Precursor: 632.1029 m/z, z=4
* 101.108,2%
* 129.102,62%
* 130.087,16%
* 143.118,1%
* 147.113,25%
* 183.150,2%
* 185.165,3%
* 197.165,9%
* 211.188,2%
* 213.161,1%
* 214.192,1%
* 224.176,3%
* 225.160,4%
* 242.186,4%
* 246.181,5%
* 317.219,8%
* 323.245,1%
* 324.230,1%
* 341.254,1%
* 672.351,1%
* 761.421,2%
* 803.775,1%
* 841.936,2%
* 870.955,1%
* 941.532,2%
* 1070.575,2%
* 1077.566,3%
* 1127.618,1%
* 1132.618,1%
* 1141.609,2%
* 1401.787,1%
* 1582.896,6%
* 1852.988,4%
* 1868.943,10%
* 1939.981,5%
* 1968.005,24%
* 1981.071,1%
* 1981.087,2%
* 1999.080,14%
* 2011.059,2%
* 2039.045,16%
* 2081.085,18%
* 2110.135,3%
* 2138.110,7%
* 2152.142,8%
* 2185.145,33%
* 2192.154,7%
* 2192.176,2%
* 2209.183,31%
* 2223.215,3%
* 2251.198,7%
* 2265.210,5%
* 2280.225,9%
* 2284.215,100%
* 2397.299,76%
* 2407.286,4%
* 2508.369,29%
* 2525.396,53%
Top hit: KLVGEMREPFLQRPLGELDAVK
Estimated confidence: 90%
Calculated mass: 2524.3836 Da; Precursor error: -0.4 ppm; Intensity explained: 72%; Bonds covered: 10 of 21; Source protein: Iron-sulfur cluster carrier protein (salA, P50863); Protein positions: 9-30; Precursor neutral mass: 2524.382 Da; Residues whose order the peaks leave open: G4-E5, M6-E8, P9-R13, P14-E17, L18-D19
Annotated peaks: 2284.215 y20, 2397.299 y21, 129.102 y1-H2O, 2525.396 precursor, 2185.145 y19, 2209.183 b19, 147.113 y1, 130.087 y1-NH3, 1999.080 y17, 2280.225 b20, 317.219 y3, 2192.154 b19-NH3, 1582.896 y14, 246.181 y2, 225.160 b2-NH3, 242.186 b2, 224.176 b2-H2O, 185.165 internal LV-CO, 941.532 y9, 101.108 a1, 1981.071 b17, 323.245 b3-H2O, 214.192 a2, 341.254 b3, 213.161 internal LV, 324.230 b3-NH3

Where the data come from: The biological source of the sample is Bacillus subtilis subsp. subtilis str. 168. B. subtilis 168 cells crosslinked in cell with DSSO or untreated, lysed, native size-exclusion co-fractionation, trypsin digestion, C18 cleanup; label-free LC-MS/MS on Q Exactive HF with Ultimate 3000, 90 min gradient; MaxQuant peak lists. Conditions of this sample: strain: 168. Proteins were proteolysed with trypsin.